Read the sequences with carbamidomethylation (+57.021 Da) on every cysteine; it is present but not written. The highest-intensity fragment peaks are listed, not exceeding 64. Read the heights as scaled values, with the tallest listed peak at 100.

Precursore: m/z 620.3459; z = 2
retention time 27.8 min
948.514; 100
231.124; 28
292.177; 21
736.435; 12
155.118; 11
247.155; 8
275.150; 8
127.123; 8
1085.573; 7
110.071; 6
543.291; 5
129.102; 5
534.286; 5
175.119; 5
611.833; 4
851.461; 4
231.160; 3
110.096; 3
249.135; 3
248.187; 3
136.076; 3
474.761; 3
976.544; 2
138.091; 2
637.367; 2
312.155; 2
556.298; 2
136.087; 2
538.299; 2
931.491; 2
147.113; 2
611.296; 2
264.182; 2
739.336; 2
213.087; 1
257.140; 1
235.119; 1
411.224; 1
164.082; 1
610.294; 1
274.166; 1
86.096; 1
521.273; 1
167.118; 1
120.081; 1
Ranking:
1. [Delta:H(2)C(2)]-KHPDVVYSLR, probability 90%
Monoisotopic mass: 1238.6772 Da
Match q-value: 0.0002
Residues the ladder does not order: Y7-L9
What each peak is:
* 948.514 = y8
* 292.177 = b2
* 736.435 = y6
* 155.118 = b1
* 275.150 = b2-NH3
* 127.123 = a1
* 1085.573 = y9
* 110.071 = imm H
* 543.291 = y9^2+
* 534.286 = y9-H2O^2+
* 175.119 = y1
* 611.833 = prec-NH3^2+
* 851.461 = y7
* 136.076 = imm Y
* 474.761 = y8^2+
* 637.367 = y5
* 312.155 = PDV internal
* 538.299 = y4
* 931.491 = y8-NH3
* 264.182 = a2
* 213.087 = PD internal
* 235.119 = HP internal
* 411.224 = PDVV internal
* 274.166 = b2-H2O
* 86.096 = imm L/I
* 521.273 = y4-NH3

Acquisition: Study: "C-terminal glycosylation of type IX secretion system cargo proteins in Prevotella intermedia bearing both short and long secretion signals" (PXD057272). Taxonomy: Prevotella intermedia ATCC 25611 = DSM 20706. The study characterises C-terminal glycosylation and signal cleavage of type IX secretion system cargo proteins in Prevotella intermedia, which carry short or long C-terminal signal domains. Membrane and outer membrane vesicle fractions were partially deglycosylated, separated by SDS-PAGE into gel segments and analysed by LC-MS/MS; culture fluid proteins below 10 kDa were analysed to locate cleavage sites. Recorded for this sample: strain: ATCC 25611; medium: brain-heart infusion and tryptic soy broth with hemin, vitamin K and cysteine; time: 24 h growth. The protease used was trypsin. The mass spectrometer used for acquisition was Orbitrap Fusion Lumos.